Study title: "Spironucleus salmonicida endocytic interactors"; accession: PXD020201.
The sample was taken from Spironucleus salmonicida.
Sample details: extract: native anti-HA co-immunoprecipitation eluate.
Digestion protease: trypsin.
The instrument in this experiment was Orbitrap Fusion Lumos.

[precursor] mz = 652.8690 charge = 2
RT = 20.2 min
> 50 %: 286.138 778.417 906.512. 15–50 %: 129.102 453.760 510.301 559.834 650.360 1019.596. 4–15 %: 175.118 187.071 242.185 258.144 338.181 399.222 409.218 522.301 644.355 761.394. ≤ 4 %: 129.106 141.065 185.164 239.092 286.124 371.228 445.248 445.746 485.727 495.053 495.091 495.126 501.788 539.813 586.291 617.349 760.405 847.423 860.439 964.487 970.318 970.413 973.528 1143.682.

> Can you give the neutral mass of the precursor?
1303.723 Da, from (m/z − 1.00728) × 2.

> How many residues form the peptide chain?
It contains 11 residues.

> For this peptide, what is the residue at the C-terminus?
Arginine [R].

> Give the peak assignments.
175.118  y1
338.181  y2
409.218  y3
522.301  y4
650.360  y5
778.417  y6
906.512  y7
453.760  y7++
1019.596  y8
510.301  y8++
559.834  y9++
617.349  y10++
187.071  b2
286.138  b3
399.222  b4
761.394  y6-NH3
445.248  y7-NH3++
501.788  y8-NH3++
258.144  a3
371.228  a4
644.355  prec-NH3++
242.185  internal-LK
445.746  y7-NH3++ M+1

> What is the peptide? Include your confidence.
ADVLKQQIAYR [0.99]

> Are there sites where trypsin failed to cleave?
1 missed: after K5.

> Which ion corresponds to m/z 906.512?
The signal at m/z 906.512 is annotated y7: the last 7 residues (KQQIAYR), charge 1+.

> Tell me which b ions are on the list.
b2, b3 and b4.

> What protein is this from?
TPR-like repeat-containing protein (SS50377_22785, A0A9P8LV46), residues 87 to 97 (not unique: other genes encoding it, 1).